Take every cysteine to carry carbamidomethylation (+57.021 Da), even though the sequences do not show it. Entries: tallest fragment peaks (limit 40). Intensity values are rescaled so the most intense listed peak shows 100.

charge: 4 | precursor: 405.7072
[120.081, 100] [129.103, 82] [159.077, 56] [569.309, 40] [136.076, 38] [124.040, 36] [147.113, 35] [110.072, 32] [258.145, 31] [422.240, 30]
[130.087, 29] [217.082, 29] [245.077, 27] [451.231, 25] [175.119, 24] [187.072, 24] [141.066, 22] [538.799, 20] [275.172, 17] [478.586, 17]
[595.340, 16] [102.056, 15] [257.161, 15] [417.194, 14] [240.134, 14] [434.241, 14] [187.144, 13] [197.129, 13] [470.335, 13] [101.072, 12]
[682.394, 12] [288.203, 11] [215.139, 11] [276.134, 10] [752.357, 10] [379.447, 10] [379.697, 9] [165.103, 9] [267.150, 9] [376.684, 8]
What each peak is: [(147.113, "y1+ +K"), (275.172, "y2+ +Q"), (422.240, "y3+ +F"), (569.309, "y4+ +F"), (682.394, "y5+ +L"), (538.799, "y8++ +KEH"), (595.340, "y9++ +I"), (478.586, "y11+++ +DE"), (187.072, "b2+ +DA"), (129.103, "y1-H2O+"), (130.087, "y1-NH3+"), (257.161, "y2-H2O+"), (258.145, "y2-NH3+"), (159.077, "a2+"), (217.082, "DE-CO internal"), (245.077, "DE internal"), (276.134, "FQ internal"), (101.072, "imm. Q"), (102.056, "imm. E"), (110.072, "imm. H"), (120.081, "imm. F")]
Sequences that fit: {"DADEIKEHLFFQK": "confident, 99%"}
Molecular formula: C74H110N18O23; Calculated monoisotopic mass: 1618.7991 Da; Mass error: +0.4 ppm; Matched intensity: 68%; Protein: Ribosomal protein S6 kinase alpha-5 (RPS6KA5, O75582); Protein positions: 308-320; Organism: Homo sapiens; Order not fixed by the main ion series: D1-A2, D3-E4, K6-H8

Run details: The biological material was derived from Homo sapiens. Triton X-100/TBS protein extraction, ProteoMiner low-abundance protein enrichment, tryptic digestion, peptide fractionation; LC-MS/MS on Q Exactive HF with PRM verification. The proteins had been digested by trypsin. Fragmentation = HCD.